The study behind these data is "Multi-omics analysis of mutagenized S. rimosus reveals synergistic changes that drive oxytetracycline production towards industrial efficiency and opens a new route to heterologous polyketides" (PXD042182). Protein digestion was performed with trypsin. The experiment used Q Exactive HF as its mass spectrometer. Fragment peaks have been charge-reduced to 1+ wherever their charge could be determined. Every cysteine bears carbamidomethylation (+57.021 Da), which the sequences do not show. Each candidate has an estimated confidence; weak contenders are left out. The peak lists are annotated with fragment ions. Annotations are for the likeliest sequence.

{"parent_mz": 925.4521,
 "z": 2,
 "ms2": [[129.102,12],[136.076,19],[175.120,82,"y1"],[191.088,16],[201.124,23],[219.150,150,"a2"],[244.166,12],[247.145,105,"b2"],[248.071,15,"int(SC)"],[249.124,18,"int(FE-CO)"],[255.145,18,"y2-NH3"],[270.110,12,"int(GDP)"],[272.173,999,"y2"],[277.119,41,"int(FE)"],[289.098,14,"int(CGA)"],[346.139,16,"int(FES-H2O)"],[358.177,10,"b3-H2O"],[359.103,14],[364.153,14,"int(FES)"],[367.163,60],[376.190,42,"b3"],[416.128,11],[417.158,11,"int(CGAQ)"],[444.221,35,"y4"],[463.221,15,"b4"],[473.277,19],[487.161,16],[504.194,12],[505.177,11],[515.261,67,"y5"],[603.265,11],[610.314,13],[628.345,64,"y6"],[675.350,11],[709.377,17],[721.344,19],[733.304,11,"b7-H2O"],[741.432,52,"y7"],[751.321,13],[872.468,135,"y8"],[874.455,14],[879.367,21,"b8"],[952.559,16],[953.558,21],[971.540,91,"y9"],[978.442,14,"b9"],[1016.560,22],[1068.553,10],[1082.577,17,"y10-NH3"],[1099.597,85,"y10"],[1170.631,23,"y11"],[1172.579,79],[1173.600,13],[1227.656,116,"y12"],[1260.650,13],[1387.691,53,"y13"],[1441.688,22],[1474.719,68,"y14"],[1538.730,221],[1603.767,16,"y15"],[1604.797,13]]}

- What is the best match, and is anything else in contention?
  - VFESCGAQVMLLAGDPR 99%

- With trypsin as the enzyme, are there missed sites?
  Count: 0.

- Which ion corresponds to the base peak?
  The peak at m/z 272.173 belongs to y2, i.e. the last 2 residues (PR), charge 1+.

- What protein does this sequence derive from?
  Peptide chain release factor 1 (SRIMR7_36285, A0ABY3ZBE1), residues 190 to 206.

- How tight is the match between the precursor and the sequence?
  A theoretical m/z of 925.4504 puts the error at +1.8 ppm.